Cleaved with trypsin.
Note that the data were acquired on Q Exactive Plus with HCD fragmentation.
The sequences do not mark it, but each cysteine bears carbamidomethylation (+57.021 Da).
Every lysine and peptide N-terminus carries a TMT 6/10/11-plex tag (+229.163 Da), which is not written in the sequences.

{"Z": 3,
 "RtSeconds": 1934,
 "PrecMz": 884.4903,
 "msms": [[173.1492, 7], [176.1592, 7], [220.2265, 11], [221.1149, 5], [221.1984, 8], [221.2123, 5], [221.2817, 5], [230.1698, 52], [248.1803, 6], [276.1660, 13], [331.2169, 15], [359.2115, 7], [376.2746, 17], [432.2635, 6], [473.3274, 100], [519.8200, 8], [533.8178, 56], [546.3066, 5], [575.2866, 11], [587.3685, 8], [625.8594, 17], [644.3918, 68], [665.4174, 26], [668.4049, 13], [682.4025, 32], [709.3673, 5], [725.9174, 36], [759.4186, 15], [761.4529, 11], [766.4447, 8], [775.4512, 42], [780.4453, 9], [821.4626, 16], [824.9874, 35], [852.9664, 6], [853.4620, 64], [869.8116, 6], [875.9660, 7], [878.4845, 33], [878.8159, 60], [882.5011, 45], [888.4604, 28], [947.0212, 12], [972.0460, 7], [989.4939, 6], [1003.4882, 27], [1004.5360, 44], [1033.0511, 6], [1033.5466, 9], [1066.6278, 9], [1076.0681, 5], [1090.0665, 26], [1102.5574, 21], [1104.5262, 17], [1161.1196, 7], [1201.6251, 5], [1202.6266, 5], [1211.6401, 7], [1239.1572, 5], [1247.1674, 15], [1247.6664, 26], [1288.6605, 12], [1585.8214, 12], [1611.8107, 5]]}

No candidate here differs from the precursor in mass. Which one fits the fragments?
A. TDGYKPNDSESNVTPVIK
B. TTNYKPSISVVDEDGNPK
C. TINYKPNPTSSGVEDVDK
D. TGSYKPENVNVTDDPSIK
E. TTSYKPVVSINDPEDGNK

The peptide is TTNYKPSISVVDEDGNPK (B). The counts of b and y ions that match are 3 for A, 29 for B, 3 for C, 4 for D and 8 for E.

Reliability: high
Fragment ions: 473.3274 is y2, 644.3918 is y4, 878.8159 is prec-NH3 3+, 533.8178 is b5 2+, 230.1698 is whole tag, 882.5011 is b12 2+, 1004.5360 is b14 2+, 775.4512 is b10 2+, 725.9174 is b9 2+, 824.9874 is b11 2+, 878.4845 is prec-H2O 3+, 682.4025 is b8 2+, 888.4604 is y6, 1003.4882 is y7, 1090.0665 is b16 2+, 1102.5574 is y8, 625.8594 is b7 2+, 376.2746 is y1, 331.2169 is b1, 759.4186 is y5, 1585.8214 is y13, 947.0212 is b13 2+, 1288.6605 is y10, 1066.6278 is b5, 1033.5466 is b15 2+ iso1, 766.4447 is b10-H2O 2+, 587.3685 is y3, 972.0460 is y14 2+, 1161.1196 is y17 2+, 432.2635 is b2, 1033.0511 is b15 2+, 1202.6266 is y9 iso1, 546.3066 is b3, 1201.6251 is y9, 709.3673 is b4